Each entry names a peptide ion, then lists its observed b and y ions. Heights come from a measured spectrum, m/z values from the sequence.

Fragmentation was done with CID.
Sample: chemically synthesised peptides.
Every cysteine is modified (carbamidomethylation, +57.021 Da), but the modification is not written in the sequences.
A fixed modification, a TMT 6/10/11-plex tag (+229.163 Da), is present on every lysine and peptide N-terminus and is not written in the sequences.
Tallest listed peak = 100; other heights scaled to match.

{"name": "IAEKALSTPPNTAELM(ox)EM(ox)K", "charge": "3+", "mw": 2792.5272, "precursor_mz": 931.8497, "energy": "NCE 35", "mz": [761.378,1272.793,636.900,877.017,941.538,998.080,543.334,486.318,542.860,586.376,841.498,912.473,900.592,1084.713,1171.745,1521.749,450.800,652.354,790.974,799.389,1041.516,1071.598,1136.119,376.276,523.311,971.629,1112.553,1126.108,1424.696], "y": [100,58,47,32,32,32,26,21,21,21,21,21,16,16,16,16,11,11,11,11,11,11,11,5,5,5,5,5,5], "assignment": ["y(11) 2+","b(8)","b(8) 2+","b(13) 2+","b(14) 2+","b(15) 2+","b(3)","b(5) 2+","b(6) 2+","b(7) 2+","b(12) 2+","y(5)","b(4)","b(6)","b(7)","y(11)","b(4) 2+","y(3)","b(11) 2+","y(4)","y(6)","b(16) 2+","b(17) 2+","y(1)","y(2)","b(5)","y(7)","y(16) 2+","y(10)"]}

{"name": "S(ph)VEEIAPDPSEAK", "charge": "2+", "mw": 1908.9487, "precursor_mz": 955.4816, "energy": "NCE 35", "mz": [760.440,1150.523,972.520,1043.557,867.406,938.443,754.322,1156.641,447.313,376.276,625.280,875.467,1285.684,1414.726,397.169,576.355,1513.795,1534.688], "y": [100,33,32,29,23,23,9,9,6,5,4,4,3,3,2,2,2,1], "assignment": ["y(5)","b(8)","y(7)","y(8)","b(5)","b(6)","b(4)","y(9)","y(2)","y(1)","b(3)","y(6)","y(10)","y(11)","b(1)","y(3)","y(12)","b(12)"]}

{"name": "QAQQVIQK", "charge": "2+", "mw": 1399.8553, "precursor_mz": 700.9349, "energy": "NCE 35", "mz": [685.383,376.276,1043.641,617.418,504.334,358.229,1025.594,557.324,897.536,784.451,844.545,716.487,972.604,429.266,522.324], "y": [100,84,84,79,75,69,63,61,55,51,43,42,39,29,1], "assignment": ["b(4)","y(1)","y(7)","y(3)","y(2)","b(1)","b(7)","b(3)","b(6)","b(5)","y(5)","y(4)","y(6)","b(2)","y(7) 2+"]}

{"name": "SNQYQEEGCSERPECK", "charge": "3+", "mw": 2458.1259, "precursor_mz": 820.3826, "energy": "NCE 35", "mz": [762.402,676.318,1108.511,740.840,536.306,459.755,849.373,979.468,850.426,1071.973,559.304,722.367,950.922,1541.638,805.361,1134.578,1165.532,869.390,431.245,376.276,567.792,1014.951,381.704,1325.563,317.202,665.349,647.808,918.503,524.276,1042.436,1351.630,1412.595,897.899,1480.672,1609.715,1047.545,1294.608,1697.739,1737.773], "y": [100,84,56,51,50,48,46,46,35,33,29,26,20,17,15,15,12,11,10,9,9,9,8,8,7,7,6,6,5,5,5,3,2,2,2,1,1,1,1], "assignment": ["y(4)","y(9) 2+","b(7)","y(10) 2+","y(2)","y(5) 2+","b(12) 2+","b(6)","b(5)","y(15) 2+","b(3)","b(4)","y(13) 2+","b(11)","y(11) 2+","y(7)","b(8)","y(12) 2+","b(2)","y(1)","y(7) 2+","y(14) 2+","y(4) 2+","b(9)","b(1)","y(3)","y(8) 2+","y(5)","y(6) 2+","b(15) 2+","y(9)","b(10)","b(13) 2+","y(10)","y(11)","y(6)","y(8)","b(12)","y(12)"]}

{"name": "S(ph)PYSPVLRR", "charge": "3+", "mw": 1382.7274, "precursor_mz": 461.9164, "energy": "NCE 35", "mz": [494.221,397.169,320.716,364.232,605.315,175.119,657.285,272.190,444.304,445.764,543.373,640.425,727.457,331.220], "y": [100,28,17,12,9,7,5,4,4,2,2,2,2,1], "assignment": ["b(2)","b(1)","y(5) 2+","y(6) 2+","b(8) 2+","y(1)","b(3)","y(4) 2+","y(3)","y(7) 2+","y(4)","y(5)","y(6)","y(2)"]}

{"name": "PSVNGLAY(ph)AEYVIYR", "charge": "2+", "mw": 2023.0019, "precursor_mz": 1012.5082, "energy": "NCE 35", "mz": [713.398,1397.650,1311.618,1511.693,1227.545,797.472,627.366,868.509,1573.750,684.388,451.266,513.323,1111.539,1156.507,414.255,913.478,1474.682,550.335,1340.629,1686.834,1610.761,1849.897,842.441,338.182,1182.576,1697.793,614.276,670.818,756.350,805.884,699.329,849.400], "y": [100,95,83,80,71,68,65,64,52,46,45,42,40,40,39,39,36,35,30,29,28,28,26,21,18,14,3,3,3,3,2,2], "assignment": ["y(5)","y(11)","b(10)","y(12)","y(9)","b(6)","b(4)","b(7)","b(12)","b(5)","y(3)","b(3)","b(8)","y(8)","b(2)","y(7)","b(11)","y(4)","y(10)","b(13)","y(13)","b(14)","y(6)","y(2)","b(9)","y(14)","y(9) 2+","y(10) 2+","y(12) 2+","y(13) 2+","y(11) 2+","y(14) 2+"]}

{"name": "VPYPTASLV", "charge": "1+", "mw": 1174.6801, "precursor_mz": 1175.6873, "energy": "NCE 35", "mz": [847.456,1058.608,587.340,589.355,945.524,858.492,787.455,750.403,329.239,426.291,686.407], "y": [100,50,46,37,32,27,14,4,3,2,1], "assignment": ["y(8)","b(8)","y(6)","b(3)","b(7)","b(6)","b(5)","y(7)","b(1)","b(2)","b(4)"]}

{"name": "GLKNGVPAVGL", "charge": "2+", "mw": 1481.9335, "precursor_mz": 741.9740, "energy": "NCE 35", "mz": [647.916,598.382,514.337,1027.666,456.282,676.427,464.803,562.863,928.598,871.577,288.192,757.534,1195.756,400.276,1083.672,1196.756], "y": [100,94,79,66,24,23,16,7,7,4,3,3,2,1,1,1], "assignment": ["b(9) 2+","b(8) 2+","b(6) 2+","b(6)","y(5)","b(10) 2+","b(5) 2+","b(7) 2+","b(5)","b(4)","y(3)","b(3)","b(8)","b(2)","y(9)","y(10)"]}

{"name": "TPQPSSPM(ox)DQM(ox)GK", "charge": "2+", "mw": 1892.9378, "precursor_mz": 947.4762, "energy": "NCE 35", "mz": [782.371,708.391,1186.561,1563.734,331.218,556.329,669.815,827.446,1338.623,1067.506], "y": [100,80,80,60,40,40,40,40,40,20], "assignment": ["y(12) 2+","y(4)","b(9)","y(12)","b(1)","b(3)","y(10) 2+","b(6)","y(10)","y(7)"]}